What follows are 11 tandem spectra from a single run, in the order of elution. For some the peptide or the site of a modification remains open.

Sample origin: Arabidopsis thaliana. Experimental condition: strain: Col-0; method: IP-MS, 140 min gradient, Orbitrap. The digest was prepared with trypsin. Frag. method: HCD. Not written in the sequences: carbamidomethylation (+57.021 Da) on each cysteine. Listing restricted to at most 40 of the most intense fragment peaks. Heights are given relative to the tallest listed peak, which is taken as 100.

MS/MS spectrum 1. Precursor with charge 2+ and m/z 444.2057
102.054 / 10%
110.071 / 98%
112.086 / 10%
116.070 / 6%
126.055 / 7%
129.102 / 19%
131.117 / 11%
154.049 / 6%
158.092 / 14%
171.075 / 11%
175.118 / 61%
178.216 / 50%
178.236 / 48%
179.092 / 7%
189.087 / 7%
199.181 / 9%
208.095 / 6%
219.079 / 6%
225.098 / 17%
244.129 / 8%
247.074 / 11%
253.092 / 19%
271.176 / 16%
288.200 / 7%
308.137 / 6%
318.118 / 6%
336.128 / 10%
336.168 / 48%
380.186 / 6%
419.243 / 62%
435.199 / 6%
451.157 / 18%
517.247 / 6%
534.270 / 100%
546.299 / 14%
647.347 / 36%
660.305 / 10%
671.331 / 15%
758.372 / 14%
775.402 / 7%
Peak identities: 534.270 (y4); 110.071 (H immonium); 419.243 (y3); 175.118 (y1); 336.168 (y5^2); 253.092 (int HD); 451.157 (b4-18); 225.098 (int SH); 271.176 (y2-17); 671.331 (y5); 758.372 (y6); 158.092 (y1-17); 247.074 (int DM); 336.128 (b3-18); 102.054 (a1); 112.086 (R-17 immonium); 288.200 (y2); 189.087 (a2); 435.199 (prec-18^2); 517.247 (y4-17); 219.079 (int DM-28)
Shortlist: {"ESHDMLR": "98%"}
Precursor mass error: +0.2 ppm
Explained intensity: 67%
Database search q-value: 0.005
Stretches of unproven order: none

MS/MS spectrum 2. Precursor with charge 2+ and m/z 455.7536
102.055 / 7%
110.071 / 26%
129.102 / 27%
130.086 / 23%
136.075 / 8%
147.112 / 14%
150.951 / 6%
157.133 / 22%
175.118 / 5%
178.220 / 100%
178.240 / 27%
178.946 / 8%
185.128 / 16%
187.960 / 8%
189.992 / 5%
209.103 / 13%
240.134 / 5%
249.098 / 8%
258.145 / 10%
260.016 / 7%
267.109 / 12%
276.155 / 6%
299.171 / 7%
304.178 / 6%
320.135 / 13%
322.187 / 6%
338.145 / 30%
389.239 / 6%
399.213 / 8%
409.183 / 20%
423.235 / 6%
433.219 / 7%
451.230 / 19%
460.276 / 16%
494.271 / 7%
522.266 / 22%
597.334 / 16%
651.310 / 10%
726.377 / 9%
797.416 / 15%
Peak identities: 338.145 (int HAE); 129.102 (y1-18); 110.071 (H immonium); 130.086 (y1-17); 157.133 (a2); 451.230 (int AEIH); 597.334 (y5); 185.128 (b2); 797.416 (y7); 147.112 (y1); 320.135 (int HAE-18); 258.145 (y2-18); 726.377 (y6); 399.213 (y7^2); 299.171 (y5^2); 102.055 (E immonium); 276.155 (y2); 322.187 (int IHA)
Shortlist: {"IAEIHAEK": "70%", "IAEHIAEK": "15%", "other": "15%"}

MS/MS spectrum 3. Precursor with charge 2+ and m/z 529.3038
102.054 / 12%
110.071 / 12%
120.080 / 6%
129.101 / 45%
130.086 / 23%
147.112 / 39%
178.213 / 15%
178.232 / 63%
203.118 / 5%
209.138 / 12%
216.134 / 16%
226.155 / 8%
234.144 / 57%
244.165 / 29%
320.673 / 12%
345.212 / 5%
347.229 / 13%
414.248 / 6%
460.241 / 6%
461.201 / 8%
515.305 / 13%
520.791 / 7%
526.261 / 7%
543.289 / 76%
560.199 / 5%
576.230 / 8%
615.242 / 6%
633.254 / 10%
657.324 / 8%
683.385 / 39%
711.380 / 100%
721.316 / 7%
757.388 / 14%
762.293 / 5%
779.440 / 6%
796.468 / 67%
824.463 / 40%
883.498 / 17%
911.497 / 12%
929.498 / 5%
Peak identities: 711.380 (b7); 543.289 (b5); 796.468 (a8); 234.144 (y2); 129.101 (y1-18); 824.463 (b8); 683.385 (a7); 147.112 (y1); 130.086 (y1-17); 883.498 (y9-18); 216.134 (y2-18); 347.229 (y3); 911.497 (b9); 102.054 (E immonium); 320.673 (b6^2); 520.791 (prec-17^2); 526.261 (b5-17); 414.248 (b4)
Shortlist: {"RVTGEPALSK": "90%"}
Precursor mass error: +0.3 ppm
Explained intensity: 69%
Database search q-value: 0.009
Stretches of unproven order: R1-G4

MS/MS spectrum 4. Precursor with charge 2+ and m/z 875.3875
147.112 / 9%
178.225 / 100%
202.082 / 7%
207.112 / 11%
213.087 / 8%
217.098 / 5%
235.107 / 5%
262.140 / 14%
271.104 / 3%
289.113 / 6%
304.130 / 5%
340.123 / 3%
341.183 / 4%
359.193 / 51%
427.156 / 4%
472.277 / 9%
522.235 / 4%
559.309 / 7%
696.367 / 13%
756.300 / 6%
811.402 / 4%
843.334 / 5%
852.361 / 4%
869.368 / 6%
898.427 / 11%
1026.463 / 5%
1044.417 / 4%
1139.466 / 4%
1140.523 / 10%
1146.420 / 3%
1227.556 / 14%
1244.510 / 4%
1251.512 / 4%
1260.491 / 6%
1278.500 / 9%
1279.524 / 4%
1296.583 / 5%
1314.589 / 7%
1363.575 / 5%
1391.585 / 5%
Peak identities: -
Shortlist: none found

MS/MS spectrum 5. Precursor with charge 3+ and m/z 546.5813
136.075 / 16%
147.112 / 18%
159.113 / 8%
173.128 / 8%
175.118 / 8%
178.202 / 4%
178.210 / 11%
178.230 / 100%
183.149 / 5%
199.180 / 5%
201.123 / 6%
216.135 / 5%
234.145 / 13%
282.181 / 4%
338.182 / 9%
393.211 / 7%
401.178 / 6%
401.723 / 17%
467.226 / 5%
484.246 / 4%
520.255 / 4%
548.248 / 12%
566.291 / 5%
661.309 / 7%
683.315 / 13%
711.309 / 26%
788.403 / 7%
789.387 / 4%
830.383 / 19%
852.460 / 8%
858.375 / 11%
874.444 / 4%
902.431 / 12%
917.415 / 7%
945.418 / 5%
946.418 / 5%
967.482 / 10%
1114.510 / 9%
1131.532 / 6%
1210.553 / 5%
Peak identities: -
Shortlist: no confident match

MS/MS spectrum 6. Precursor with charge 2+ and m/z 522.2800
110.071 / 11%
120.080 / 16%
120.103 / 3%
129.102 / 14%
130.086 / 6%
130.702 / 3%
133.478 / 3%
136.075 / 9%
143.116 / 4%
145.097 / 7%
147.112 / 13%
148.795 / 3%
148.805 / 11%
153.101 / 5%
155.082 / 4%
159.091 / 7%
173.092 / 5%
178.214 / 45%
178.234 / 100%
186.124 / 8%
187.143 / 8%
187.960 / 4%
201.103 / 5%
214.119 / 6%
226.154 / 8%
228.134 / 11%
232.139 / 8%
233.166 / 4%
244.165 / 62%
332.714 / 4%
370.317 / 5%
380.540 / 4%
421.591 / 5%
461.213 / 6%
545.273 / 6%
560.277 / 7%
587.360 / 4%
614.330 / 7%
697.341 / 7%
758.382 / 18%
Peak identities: 244.165 (y2); 758.382 (y6); 129.102 (y1-18); 147.112 (y1); 226.154 (y2-18); 145.097 (a2); 159.091 (W immonium); 130.086 (y1-17); 545.273 (y4); 173.092 (b2); 155.082 (b2-18)
Shortlist: {"ATINVWDPK": "90%"}
Precursor mass error: +0.7 ppm
Explained intensity: 32%
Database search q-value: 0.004
Stretches of unproven order: A1-T2, N4-V5, W6-D7

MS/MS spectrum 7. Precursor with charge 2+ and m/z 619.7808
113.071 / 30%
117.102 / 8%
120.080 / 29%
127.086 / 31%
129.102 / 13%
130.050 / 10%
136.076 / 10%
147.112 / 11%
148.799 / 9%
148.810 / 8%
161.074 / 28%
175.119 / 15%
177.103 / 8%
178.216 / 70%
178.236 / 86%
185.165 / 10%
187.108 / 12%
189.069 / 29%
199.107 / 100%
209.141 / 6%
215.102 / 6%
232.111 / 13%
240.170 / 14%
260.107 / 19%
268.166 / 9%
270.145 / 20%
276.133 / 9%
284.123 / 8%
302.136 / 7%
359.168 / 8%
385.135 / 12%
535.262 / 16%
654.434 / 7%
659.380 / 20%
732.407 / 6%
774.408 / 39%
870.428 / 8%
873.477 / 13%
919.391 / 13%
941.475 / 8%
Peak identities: -
Shortlist: none found

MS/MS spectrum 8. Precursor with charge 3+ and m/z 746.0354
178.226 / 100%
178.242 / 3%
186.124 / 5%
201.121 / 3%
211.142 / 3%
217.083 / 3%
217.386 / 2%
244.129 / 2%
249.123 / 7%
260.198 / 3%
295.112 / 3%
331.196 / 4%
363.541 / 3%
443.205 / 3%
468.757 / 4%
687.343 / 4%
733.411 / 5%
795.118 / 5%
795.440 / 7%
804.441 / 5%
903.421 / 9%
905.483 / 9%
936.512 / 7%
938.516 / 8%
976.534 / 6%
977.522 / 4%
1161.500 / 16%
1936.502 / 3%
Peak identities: 1161.500 (b10); 903.421 (b8); 976.534 (y10); 733.411 (y7); 804.441 (y8); 687.343 (b6); 260.198 (y2); 443.205 (b8-18^2); 244.129 (int ATA)
Shortlist: {"ERSSINTDEEVATASVASEIK": "90%"}
Precursor mass error: -1.0 ppm
Explained intensity: 23%
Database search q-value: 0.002
Stretches of unproven order: E1-N6, T7-D8, A12-T13, S15-E19, I20-K21

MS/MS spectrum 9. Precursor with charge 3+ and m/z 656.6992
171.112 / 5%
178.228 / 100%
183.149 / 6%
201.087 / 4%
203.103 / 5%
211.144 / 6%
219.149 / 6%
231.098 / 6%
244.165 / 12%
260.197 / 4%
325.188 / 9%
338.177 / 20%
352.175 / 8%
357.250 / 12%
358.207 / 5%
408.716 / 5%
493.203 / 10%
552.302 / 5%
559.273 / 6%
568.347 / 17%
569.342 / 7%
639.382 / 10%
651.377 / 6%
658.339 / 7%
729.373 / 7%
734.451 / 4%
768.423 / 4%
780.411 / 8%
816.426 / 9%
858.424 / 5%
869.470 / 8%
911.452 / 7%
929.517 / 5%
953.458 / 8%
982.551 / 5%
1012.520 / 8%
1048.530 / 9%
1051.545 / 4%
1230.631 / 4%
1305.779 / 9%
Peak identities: 568.347 (y5); 244.165 (y2); 639.382 (y6); 1305.779 (y12); 869.470 (y8); 171.112 (b2); 358.207 (y3); 982.551 (y9); 768.423 (y7)
Shortlist: {"VAPEEHPILLTEAPLNPK": "98%"}
Precursor mass error: +1.5 ppm
Explained intensity: 20%
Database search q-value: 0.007
Stretches of unproven order: V1-A2, P3-H6, P7-L9, P14-L15, P17-K18
Likely also present: KTEAEVAETTMEVEYLK (3+), giving 260.197 (y2); 552.302 (y4); 559.273 (b5); 658.339 (b6); 729.373 (b7); 780.411 (y6); 858.424 (b8); 911.452 (y7)

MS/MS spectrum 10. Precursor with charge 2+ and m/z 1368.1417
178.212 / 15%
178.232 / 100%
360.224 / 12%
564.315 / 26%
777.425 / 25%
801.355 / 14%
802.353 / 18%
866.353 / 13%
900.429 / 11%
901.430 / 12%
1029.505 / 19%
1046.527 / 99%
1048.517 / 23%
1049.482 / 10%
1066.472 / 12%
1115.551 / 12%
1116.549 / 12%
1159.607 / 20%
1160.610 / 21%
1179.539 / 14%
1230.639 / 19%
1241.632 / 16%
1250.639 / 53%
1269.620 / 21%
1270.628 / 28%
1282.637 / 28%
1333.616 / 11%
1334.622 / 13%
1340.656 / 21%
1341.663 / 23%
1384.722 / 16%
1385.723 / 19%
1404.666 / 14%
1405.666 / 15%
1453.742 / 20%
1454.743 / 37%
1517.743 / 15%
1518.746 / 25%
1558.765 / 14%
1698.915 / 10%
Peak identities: -
Shortlist: unidentified

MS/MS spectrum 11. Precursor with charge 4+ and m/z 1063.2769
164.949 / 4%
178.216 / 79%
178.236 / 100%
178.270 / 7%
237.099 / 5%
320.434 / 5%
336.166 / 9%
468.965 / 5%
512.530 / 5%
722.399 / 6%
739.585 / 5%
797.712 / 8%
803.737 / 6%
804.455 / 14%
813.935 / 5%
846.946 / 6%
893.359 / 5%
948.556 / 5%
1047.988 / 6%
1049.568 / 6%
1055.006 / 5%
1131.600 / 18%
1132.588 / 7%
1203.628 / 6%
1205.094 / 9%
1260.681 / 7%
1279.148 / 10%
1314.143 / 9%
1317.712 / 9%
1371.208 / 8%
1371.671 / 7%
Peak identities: -
Shortlist: no confident match